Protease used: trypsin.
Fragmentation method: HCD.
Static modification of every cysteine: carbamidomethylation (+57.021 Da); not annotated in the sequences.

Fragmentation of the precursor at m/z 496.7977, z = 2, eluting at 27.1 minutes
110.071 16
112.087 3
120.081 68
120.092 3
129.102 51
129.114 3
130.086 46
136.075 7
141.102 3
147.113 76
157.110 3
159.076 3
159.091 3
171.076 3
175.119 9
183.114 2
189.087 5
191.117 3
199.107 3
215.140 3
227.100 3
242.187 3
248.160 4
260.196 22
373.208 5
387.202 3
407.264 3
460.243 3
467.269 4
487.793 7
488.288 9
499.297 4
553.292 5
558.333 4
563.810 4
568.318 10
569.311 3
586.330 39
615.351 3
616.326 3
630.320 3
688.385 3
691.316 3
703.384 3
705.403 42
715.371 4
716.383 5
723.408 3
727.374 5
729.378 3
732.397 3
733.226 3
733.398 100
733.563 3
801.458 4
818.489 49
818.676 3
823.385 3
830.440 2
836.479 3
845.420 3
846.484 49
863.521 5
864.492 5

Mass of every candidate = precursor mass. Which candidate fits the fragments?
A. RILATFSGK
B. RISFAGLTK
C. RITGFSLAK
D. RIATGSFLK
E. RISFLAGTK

Choice D, RIATGSFLK.

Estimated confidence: very high, 99%
Fragment ions:
- imm R-NH3, 112.087
- imm F, 120.081
- y1-H2O, 129.102
- a1, 129.114
- y1-NH3, 130.086
- y1, 147.113
- internal TG, 159.076
- y2-H2O, 242.187
- y2, 260.196
- y3, 407.264
- precursor-H2O²⁺, 487.793
- precursor-NH3²⁺, 488.288
- b5, 499.297
- a6, 558.333
- b6-H2O, 568.318
- b6, 586.330
- a7, 705.403
- y7, 723.408
- b7, 733.398
- a8, 818.489
- y8, 836.479
- b8, 846.484